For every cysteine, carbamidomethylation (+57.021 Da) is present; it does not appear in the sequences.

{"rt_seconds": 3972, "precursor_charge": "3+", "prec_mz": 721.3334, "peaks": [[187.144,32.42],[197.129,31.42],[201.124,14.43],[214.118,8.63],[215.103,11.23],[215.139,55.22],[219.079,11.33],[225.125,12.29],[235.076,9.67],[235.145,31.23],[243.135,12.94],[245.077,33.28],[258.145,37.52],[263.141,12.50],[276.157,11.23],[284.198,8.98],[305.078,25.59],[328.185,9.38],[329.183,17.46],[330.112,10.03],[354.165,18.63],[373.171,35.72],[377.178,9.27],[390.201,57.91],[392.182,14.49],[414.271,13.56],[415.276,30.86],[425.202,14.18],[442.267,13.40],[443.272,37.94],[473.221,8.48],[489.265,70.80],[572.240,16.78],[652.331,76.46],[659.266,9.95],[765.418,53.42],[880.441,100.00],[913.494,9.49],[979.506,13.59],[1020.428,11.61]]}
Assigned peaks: 276.157 -> y2 +EK, 390.201 -> y3 +N, 489.265 -> y4 +V, 652.331 -> y5 +Y, 765.418 -> y6 +L, 880.441 -> y7 +D, 979.506 -> y8 +V, 243.135 -> b2 +EL, 1020.428 -> b9, 258.145 -> y2-H2O, 373.171 -> y3-NH3, 225.125 -> b2-H2O, 354.165 -> b3-H2O, 425.202 -> b4-H2O, 572.240 -> b5-H2O, 659.266 -> b6-H2O, 215.139 -> a2, 214.118 -> int. VN, 215.103 -> int. VD, 219.079 -> int. AM(+15.99), 235.076 -> int. M(+15.99)S, 235.145 -> int. YV-CO, 245.077 -> int. DE, 263.141 -> int. YV, 392.182 -> int. EYV
Likeliest peptide: ELEAM(+15.99)SVDEYVDLYVNEK - 0.99
Monoisotopic mass: 2160.9773 Da; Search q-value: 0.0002; Protein's organism: Sordaria macrospora; Precursor neutral mass: 2160.978 Da

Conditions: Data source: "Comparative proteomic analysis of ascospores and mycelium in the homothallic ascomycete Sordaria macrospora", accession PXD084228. The biological source of the sample is Sordaria macrospora. Recorded for this sample: genotype: wild type; medium: SWG medium. Cleavage enzyme: trypsin. Instrument: Q Exactive HF (fragmentation by HCD).